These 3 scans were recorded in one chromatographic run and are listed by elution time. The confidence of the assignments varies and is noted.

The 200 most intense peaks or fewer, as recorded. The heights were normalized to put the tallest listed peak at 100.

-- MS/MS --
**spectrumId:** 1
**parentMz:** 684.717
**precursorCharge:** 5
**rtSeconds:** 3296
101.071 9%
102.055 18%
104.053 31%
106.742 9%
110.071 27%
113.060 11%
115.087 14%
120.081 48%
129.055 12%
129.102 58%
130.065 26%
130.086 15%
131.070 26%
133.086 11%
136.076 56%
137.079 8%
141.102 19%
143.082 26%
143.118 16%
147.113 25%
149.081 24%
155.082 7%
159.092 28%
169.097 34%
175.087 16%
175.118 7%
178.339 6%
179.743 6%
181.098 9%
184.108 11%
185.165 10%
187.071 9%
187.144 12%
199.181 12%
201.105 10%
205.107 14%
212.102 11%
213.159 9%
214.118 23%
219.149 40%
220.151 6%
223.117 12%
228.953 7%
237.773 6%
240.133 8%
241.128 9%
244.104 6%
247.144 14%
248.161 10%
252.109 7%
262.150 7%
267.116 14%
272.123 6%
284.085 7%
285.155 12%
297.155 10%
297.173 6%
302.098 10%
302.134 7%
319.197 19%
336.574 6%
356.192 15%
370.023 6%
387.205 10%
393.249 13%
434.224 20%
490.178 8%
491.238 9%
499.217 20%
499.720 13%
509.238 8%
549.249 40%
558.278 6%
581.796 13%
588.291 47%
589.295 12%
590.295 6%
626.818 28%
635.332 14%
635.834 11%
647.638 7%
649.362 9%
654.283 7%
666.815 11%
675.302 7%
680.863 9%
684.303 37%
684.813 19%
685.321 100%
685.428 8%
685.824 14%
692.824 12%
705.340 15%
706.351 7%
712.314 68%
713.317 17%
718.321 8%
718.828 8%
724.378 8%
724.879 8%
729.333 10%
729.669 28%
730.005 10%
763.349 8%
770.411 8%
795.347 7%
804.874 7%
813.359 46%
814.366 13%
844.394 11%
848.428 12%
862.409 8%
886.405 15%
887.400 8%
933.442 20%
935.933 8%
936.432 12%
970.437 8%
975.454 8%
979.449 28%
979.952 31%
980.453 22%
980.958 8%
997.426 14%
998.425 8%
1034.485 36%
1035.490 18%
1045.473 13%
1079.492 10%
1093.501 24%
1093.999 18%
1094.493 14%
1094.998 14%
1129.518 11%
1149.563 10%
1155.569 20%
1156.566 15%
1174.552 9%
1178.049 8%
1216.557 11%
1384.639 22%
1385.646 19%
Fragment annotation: y1 +R = 175.118; y5 = 491.238; y6 +P = 588.291; y10 = 1079.492; y11 +H = 1216.557; y13 +PA = 1384.639; y13²⁺ = 692.824; y15²⁺ +SH = 804.874; y16²⁺ +Y = 886.405; y17²⁺ +V = 935.933; y18²⁺ +S = 979.449; y20²⁺ +PM = 1093.501; y20³⁺ = 729.333; b2 +AA = 143.082; b3 +A = 214.118; b4 +A = 285.155; b5 +A = 356.192; b11 = 862.409; b12 +A = 933.442; y18-H2O²⁺ = 970.437; b11-H2O = 844.394; a2 = 115.087; internal PGG = 212.102; imm. Q = 101.071; imm. E = 102.055; imm. M = 104.053; imm. H = 110.071; imm. Y = 136.076; imm. Y 13C = 137.079; y6 13C = 589.295; y6 13C2 = 590.295; y20³⁺ 13C = 729.669; y20³⁺ 13C2 = 730.005; y17²⁺ 13C = 936.432; y18²⁺ 13C = 979.952; y18²⁺ 13C2 = 980.453; y18²⁺ 13C3 = 980.958; y20²⁺ 13C = 1093.999; y20²⁺ 13C2 = 1094.493; y20²⁺ 13C3 = 1094.998; y13 13C = 1385.646
Peptide call: AAAAAAGGGYTAMPAPMSVYSHPAHAEQYPGGMAR isolated at M+2 (confidence 99%)
PTMs: none
Neutral mass: 3418.549 Da (M+2 peak)
Residues whose order the peaks leave open: A6-T11, M13-A15, P16-M17, S21-H22, P23-A24, A26-Y29, G31-A34

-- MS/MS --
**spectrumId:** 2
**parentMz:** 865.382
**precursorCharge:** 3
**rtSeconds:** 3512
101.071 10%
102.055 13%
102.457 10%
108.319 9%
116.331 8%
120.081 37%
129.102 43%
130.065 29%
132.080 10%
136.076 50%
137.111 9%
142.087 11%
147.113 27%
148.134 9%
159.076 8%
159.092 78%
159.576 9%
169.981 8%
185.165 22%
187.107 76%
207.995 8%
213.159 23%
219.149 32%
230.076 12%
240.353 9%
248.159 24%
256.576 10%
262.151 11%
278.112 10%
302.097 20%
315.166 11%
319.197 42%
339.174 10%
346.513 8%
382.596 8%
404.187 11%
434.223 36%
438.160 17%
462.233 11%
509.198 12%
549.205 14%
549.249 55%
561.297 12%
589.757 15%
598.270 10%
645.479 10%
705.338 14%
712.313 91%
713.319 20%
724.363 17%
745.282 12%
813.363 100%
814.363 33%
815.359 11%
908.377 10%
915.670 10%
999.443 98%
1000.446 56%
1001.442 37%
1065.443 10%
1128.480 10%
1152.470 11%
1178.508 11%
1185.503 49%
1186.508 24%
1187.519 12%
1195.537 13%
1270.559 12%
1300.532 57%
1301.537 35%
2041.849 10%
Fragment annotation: y1 +K = 147.113; y2 +T = 248.159; y3 +A = 319.197; y4 +D = 434.223; y5 +D = 549.249; y6 +Y = 712.313; y7 +T = 813.363; y8 +W = 999.443; y9 +E = 1128.480; y10 +G = 1185.503; y11 +D = 1300.532; b4 = 561.297; b5 +Y = 724.363; b10 = 1195.537; b10²⁺ = 598.270; y1-H2O = 129.102; b10-NH3 = 1178.508; b10-NH3²⁺ = 589.757; a2 = 219.149; internal ND = 230.076; internal DGE = 302.097; internal K[Carboxymethyl]Q = 315.166; internal FK[Carboxymethyl]Q = 462.233; imm. Q = 101.071; imm. E = 102.055; imm. F = 120.081; imm. Y = 136.076; imm. W = 159.092; y6 13C = 713.319; y7 13C = 814.363; y8 13C = 1000.446; y8 13C2 = 1001.442; y10 13C = 1186.508; y10 13C2 = 1187.519; y11 13C = 1301.537
Peptide call: VFK[Carboxymethyl]QYANDNGVDGEWTYDDATK (confidence 70%)
Neutral mass: 2593.124 Da

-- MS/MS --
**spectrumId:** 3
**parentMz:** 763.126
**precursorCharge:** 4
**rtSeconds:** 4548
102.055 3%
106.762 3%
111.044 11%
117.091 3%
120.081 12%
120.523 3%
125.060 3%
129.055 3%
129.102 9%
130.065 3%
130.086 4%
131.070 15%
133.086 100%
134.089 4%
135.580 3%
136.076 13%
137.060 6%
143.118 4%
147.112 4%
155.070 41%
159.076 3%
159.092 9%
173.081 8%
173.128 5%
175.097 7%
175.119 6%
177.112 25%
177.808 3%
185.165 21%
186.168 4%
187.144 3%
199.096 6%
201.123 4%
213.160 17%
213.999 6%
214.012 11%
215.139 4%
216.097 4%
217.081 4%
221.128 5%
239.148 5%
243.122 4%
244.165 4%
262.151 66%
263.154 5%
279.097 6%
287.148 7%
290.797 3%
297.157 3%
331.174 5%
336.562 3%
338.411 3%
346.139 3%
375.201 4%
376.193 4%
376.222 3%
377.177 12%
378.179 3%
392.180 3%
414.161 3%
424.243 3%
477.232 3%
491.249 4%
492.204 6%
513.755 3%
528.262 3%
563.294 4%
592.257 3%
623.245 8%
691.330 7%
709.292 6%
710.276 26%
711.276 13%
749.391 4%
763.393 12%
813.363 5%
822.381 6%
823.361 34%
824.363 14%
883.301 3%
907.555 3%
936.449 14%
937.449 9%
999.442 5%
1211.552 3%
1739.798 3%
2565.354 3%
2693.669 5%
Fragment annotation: y1 +R = 175.119; y2 +S = 262.151; y3 +N[Deamidated] = 377.177; y4 +D = 492.204; y5 +M = 623.245; y6 +S = 710.276; y7 +L = 823.361; y8 +I = 936.449; b2 +VL = 213.160; b3 +Y = 376.222; b4 +D = 491.249; b6 +AE = 691.330; a2 = 185.165; internal LYD = 392.180; imm. E = 102.055; imm. Y = 136.076; a2 13C = 186.168; y2 13C = 263.154; y3 13C = 378.179; y6 13C = 711.276; y7 13C = 824.363; y8 13C = 937.449
Peptide call: VLYDAEISQIHQSVTDTNVILSMDN[Deamidated]SR (confidence 90%)
PTMs: deamidation on N25
Neutral mass: 3048.475 Da
Residues whose order the peaks leave open: V1-L2, A5-E6, I7-V19

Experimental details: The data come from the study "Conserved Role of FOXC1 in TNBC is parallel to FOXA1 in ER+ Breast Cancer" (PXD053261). Sample origin: Homo sapiens. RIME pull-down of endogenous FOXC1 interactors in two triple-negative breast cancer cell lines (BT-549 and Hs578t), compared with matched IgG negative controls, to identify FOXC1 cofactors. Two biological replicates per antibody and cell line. Experimental condition: strain: BT-549; material: cells (chromatin lysate); health: triple-negative breast cancer; medium: RPMI 1640 with 10% FBS; treatment: anti-FOXC1 pull-down; extract: RIME immunoprecipitation, on-bead tryptic digest. Digestion was done with trypsin. Spectra were acquired by HCD fragmentation; the instrument was Q Exactive HF.